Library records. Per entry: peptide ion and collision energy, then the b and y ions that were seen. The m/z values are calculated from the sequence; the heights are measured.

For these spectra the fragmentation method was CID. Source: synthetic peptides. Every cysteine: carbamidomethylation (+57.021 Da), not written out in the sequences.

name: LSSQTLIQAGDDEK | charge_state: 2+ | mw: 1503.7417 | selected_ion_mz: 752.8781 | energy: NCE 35
peak_mz,Intensity,Ion
276.155,9,y2
288.155,1,b3
391.182,7,y3
416.214,6,b4
438.209,1,y8++
506.209,11,y4
517.262,9,b5
545.275,3,y10++
563.231,40,y5
609.304,5,y11++
630.346,31,b6
634.268,60,y6
652.820,27,y12++
696.336,7,y13++
743.430,98,b7
762.326,42,y7
871.488,16,b8
875.411,100,y8
942.525,19,b9
988.495,39,y9
999.547,7,b10
1089.542,30,y10
1114.574,9,b11
1217.601,4,y11
1229.601,10,b12
1304.633,5,y12
1358.643,7,b13
END

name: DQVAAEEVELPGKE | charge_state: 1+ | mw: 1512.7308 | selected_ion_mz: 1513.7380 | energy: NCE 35
peak_mz,Intensity,Ion
430.230,8,y4
485.235,4,b5
543.314,23,y5
614.278,10,b6
672.356,18,y6
743.321,25,b7
771.425,18,y7
842.389,43,b8
900.467,20,y8
971.432,100,b9
1029.510,10,y9
1084.516,83,b10
1100.547,13,y10
1171.584,14,y11
1181.568,2,b11
1238.590,2,b12
1270.652,8,y12
1366.685,5,b13
1398.711,52,y13
END

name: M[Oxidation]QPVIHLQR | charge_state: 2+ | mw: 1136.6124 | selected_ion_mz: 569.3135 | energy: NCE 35
peak_mz,Intensity,Ion
175.119,2,y1
276.101,19,b2
277.164,2,y4++
303.178,5,y2
333.706,1,y5++
373.154,2,b3
383.240,1,y6++
416.262,9,y3
418.228,1,b7++
431.767,34,y7++
472.222,7,b4
495.796,4,y8++
553.320,30,y4
585.307,5,b5
666.405,18,y5
722.365,6,b6
765.473,4,y6
835.449,4,b7
862.526,100,y7
963.508,4,b8
990.584,6,y8
END

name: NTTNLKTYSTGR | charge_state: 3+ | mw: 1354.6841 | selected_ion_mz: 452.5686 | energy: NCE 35
peak_mz,Intensity,Ion
167.098,1,y3++
175.119,1,y1
210.614,2,y4++
216.098,19,b2
232.140,2,y2
292.145,3,y5++
317.146,1,b3
333.188,9,y3
336.687,1,b6++
342.669,8,y6++
387.211,3,b7++
406.717,5,y7++
420.220,28,y4
463.259,5,y8++
468.743,3,b8++
512.259,1,b9++
520.280,27,y9++
544.273,5,b5
562.783,2,b10++
570.804,100,y10++
583.283,7,y5
591.293,1,b11++
621.328,21,y11++
672.367,2,b6
684.331,6,y6
773.415,2,b7
812.426,1,y7
936.479,1,b8
1023.511,1,b9
END

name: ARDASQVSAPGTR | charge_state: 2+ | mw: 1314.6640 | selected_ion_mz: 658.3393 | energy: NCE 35
peak_mz,Intensity,Ion
228.146,14,b2
276.167,2,y2
315.154,1,b6++
333.188,3,y3
343.172,34,b3
344.193,5,y7++
364.688,1,b7++
408.204,1,b8++
408.222,1,y8++
414.210,13,b4
430.241,65,y4
487.257,1,y10++
492.249,1,b10++
501.242,31,b5
501.278,31,y5
544.770,2,y11++
571.283,4,b12++
588.310,68,y6
622.821,5,y12++
629.300,17,b6
687.378,40,y7
728.369,20,b7
815.401,42,b8
815.437,42,y8
886.438,100,b9
902.469,34,y9
973.506,66,y10
983.490,5,b10
1040.512,7,b11
1088.533,63,y11
1141.560,18,b12
END

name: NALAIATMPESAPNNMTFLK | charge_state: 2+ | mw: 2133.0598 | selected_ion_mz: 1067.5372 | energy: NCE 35
peak_mz,Intensity,Ion
299.171,1,b3
370.208,4,b4
407.265,5,y3
483.293,5,b5
508.313,4,y4
554.330,5,b6
626.306,2,y11++
639.353,4,y5
655.377,12,b7
740.352,4,y13++
753.396,10,y6
786.418,17,b8
826.395,2,y15++
867.439,4,y7
883.471,3,b9
918.455,7,y17++
964.492,24,y8
1010.516,19,y19++
1012.513,7,b10
1035.529,57,y9
1099.545,3,b11
1122.561,5,y10
1170.582,10,b12
1251.604,2,y11
1267.635,3,b13
1348.657,100,y12
1381.678,2,b14
1479.697,14,y13
1495.721,2,b15
1580.745,10,y14
1626.761,3,b16
1651.782,8,y15
1727.809,3,b17
1764.866,3,y16
1835.903,1,y17
1874.878,1,b18
1987.962,3,b19
END

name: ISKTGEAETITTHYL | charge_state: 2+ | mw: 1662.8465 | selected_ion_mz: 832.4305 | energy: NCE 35
peak_mz,Intensity,Ion
295.165,3,y2
329.218,2,b3
344.187,1,b7++
430.266,7,b4
432.224,8,y3
459.232,1,b9++
487.287,4,b5
489.251,1,y8++
533.272,5,y4
566.298,1,b11++
589.290,1,y10++
616.330,13,b6
634.320,22,y5
668.325,2,y12++
685.352,34,b13++
687.367,8,b7
732.372,42,y13++
747.404,10,y6
766.883,100,b14++
775.888,24,y14++
816.410,9,b8
848.451,14,y7
917.457,10,b9
977.494,14,y8
1030.542,19,b10
1048.531,21,y9
1131.589,6,b11
1177.573,6,y10
1232.637,8,b12
1234.595,21,y11
1335.643,31,y12
1369.696,6,b13
1463.738,1,y13
1532.759,1,b14
END

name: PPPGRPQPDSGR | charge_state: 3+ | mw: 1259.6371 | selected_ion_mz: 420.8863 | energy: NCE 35
peak_mz,Intensity,Ion
175.119,1,y1
195.113,5,b2
232.140,1,y2
253.148,1,b5++
266.130,1,y5++
292.166,1,b3
301.674,1,b6++
319.172,10,y3
330.159,1,y6++
349.187,1,b4
365.703,1,b7++
378.685,1,y7++
434.199,1,y4
456.736,1,y8++
471.743,9,b9++
485.247,4,y9++
505.288,1,b5
515.259,1,b10++
531.252,2,y5
533.773,100,y10++
543.770,1,b11++
582.299,44,y11++
602.341,1,b6
730.399,1,b7
756.363,1,y7
827.452,1,b8
969.486,1,y9
END

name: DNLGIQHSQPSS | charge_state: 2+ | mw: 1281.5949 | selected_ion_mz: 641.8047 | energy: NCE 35
peak_mz,Intensity,Ion
193.082,1,y2
230.077,3,b2
290.135,41,y3
343.161,3,b3
400.183,3,b4
418.193,1,y4
433.212,1,b8++
442.217,1,y8++
470.728,1,y9++
497.241,3,b9++
505.225,1,y5
513.267,6,b5
527.270,8,y10++
545.767,7,b10++
584.291,6,y11++
589.283,28,b11++
642.284,1,y6
770.343,7,y7
778.384,3,b7
865.416,3,b8
883.427,3,y8
940.448,10,y9
993.475,100,b9
1053.532,2,y10
1090.528,1,b10
1167.575,1,y11
1177.560,1,b11
END

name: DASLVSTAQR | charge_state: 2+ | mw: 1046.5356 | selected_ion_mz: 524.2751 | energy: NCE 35
peak_mz,Intensity,Ion
175.119,4,y1
187.071,3,b2
274.103,8,b3
281.651,1,y5++
303.178,10,y2
331.185,1,y6++
374.215,13,y3
387.187,21,b4
431.243,14,y8++
466.762,1,y9++
475.262,17,y4
486.256,59,b5
562.294,100,y5
573.288,9,b6
661.363,62,y6
674.336,4,b7
745.373,5,b8
774.447,11,y7
861.479,7,y8
873.431,5,b9
932.516,1,y9
END

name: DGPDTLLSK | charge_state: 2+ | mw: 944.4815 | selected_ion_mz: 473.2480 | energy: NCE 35
peak_mz,Intensity,Ion
147.113,2,y1
173.056,2,b2
234.145,22,y2
270.108,1,b3
281.184,1,y5++
347.229,14,y3
385.135,3,b4
387.224,100,y7++
415.735,14,y8++
460.313,11,y4
486.183,2,b5
561.361,14,y5
599.267,3,b6
676.388,14,y6
712.351,9,b7
773.440,9,y7
799.383,4,b8
830.462,1,y8
END

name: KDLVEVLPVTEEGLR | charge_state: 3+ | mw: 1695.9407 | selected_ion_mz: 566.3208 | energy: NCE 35
peak_mz,Intensity,Ion
173.116,1,y3++
175.119,1,y1
179.110,1,b3++
228.644,1,b4++
237.637,1,y4++
244.129,1,b2
288.203,3,y2
293.166,1,b5++
302.158,1,y5++
342.700,3,b6++
345.224,15,y3
352.682,12,y6++
357.213,1,b3
399.242,22,b7++
402.217,1,y7++
447.768,16,b8++
450.743,100,y8++
456.282,3,b4
474.267,15,y4
497.303,15,b9++
507.285,10,y9++
547.826,19,b10++
556.819,5,y10++
585.324,4,b5
603.310,24,y5
612.348,8,b11++
621.340,1,y11++
676.869,11,b12++
684.393,41,b6
704.357,32,y6
705.380,17,b13++
727.417,1,y13++
761.922,3,b14++
784.930,1,y14++
797.477,75,b7
803.426,4,y7
894.529,1,b8
900.479,41,y8
993.598,8,b9
1094.646,1,b10
1112.631,1,y10
1223.688,1,b11
END

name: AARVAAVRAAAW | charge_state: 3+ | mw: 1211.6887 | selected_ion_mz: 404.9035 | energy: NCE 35
peak_mz,Intensity,Ion
143.081,1,b2
199.629,1,b4++
205.097,18,y1
235.148,1,b5++
270.666,1,b6++
276.134,15,y2
299.183,1,b3
320.200,1,b7++
337.193,1,y6++
347.171,1,y3
372.711,1,y7++
398.251,4,b4
418.208,1,y4
433.770,3,b9++
469.288,43,b5
504.807,100,b11++
535.815,1,y10++
540.325,1,b6
571.333,1,y11++
574.310,2,y5
639.394,1,b7
673.378,1,y6
744.415,1,y7
END